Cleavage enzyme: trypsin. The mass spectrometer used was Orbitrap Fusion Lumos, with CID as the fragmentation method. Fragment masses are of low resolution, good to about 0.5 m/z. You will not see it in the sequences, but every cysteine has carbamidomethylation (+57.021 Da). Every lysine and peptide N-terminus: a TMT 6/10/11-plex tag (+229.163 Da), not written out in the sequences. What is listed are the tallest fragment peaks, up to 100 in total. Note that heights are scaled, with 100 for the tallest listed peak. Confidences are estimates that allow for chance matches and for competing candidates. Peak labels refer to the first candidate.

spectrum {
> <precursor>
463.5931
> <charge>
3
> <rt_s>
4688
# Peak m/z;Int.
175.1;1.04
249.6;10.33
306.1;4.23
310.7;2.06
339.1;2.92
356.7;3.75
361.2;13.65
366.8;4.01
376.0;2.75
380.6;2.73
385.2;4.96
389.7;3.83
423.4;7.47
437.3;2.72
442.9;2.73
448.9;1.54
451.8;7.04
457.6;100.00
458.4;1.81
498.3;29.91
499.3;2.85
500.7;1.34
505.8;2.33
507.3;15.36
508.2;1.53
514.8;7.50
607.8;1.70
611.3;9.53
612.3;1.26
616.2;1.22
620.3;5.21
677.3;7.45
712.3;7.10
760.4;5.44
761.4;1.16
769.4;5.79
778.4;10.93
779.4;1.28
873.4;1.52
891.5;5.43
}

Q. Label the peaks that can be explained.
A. 175.1: y1, 249.6: y3++, 306.1: y4++, 339.1: b4++, 356.7: y5++, 361.2: y2, 380.6: b5-H2O++, 385.2: y6++, 389.7: b5++, 437.3: b6-H2O++, 457.6: precursor-H2O+++, 498.3: y3, 499.3: y3 13C, 505.8: b7-H2O++, 507.3: b2, 508.2: b2 13C, 514.8: b7++, 611.3: y4, 612.3: y4 13C, 620.3: b3, 677.3: b4, 712.3: y5, 760.4: b5-H2O, 761.4: b5-H2O 13C, 769.4: y6, 778.4: b5, 779.4: b5 13C, 891.5: b6

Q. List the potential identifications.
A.
1) YNLGTIHWR (99%)

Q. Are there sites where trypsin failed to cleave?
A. Zero missed sites.